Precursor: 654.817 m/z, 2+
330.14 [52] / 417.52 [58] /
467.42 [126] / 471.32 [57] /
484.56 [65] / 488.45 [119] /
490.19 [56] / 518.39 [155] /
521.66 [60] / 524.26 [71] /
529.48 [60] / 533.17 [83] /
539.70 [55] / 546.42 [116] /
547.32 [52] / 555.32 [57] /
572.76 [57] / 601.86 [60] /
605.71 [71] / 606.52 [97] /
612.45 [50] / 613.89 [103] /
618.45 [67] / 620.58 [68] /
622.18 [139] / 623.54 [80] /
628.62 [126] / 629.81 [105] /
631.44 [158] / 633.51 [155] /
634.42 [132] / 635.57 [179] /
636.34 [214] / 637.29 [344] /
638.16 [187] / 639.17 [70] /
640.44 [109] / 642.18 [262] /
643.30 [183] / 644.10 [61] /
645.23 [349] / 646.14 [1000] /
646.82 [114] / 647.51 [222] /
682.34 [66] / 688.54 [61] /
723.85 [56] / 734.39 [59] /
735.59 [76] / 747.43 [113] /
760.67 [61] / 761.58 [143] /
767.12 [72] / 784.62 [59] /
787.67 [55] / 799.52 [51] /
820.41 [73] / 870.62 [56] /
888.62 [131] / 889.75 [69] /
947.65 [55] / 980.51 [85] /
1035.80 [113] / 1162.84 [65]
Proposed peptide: WSM(ox)QLTEAQAK
Conf.: 99%
Modified residues: oxidation on M3 | Molecular formula: C56H89N15O19S | Calculated mass: 1307.6180 Da | Matched intensity: 29% | Cleavages seen: 7 of 10 | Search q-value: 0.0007 | From protein: AAA+ ATPase domain-containing protein (SELMODRAFT_98591, D8RP45) | Location: 162-172 | Observed mass: 1307.619 Da | Order not fixed by the main ion series: W1-S2, A8-A10
Matched peaks: y4+ at 417.52 | y5+ +E at 546.42 | y6+ +T at 647.51 | y7+ +L at 760.67 | y8+ +Q at 888.62 | y9+ +M(ox) at 1035.80 | y9++ at 518.39 | b10+ at 1162.84 | y5-NH3+ at 529.48 | y8-H2O+ at 870.62 | prec-H2O++ at 646.14 | y5+ iso1 at 547.32 | y8+ iso1 at 889.75

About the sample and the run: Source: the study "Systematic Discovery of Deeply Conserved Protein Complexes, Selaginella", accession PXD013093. The biological source of the sample is Selaginella moellendorffii. Conditions of this sample: run type: fraction series; material: green tissue; extract: native protein extract, size exclusion chromatography; fraction: SEC fraction 05. Proteins were digested with trypsin. Source instrument: Orbitrap Fusion Lumos. Fragment masses are of low resolution, good to about 0.5 m/z.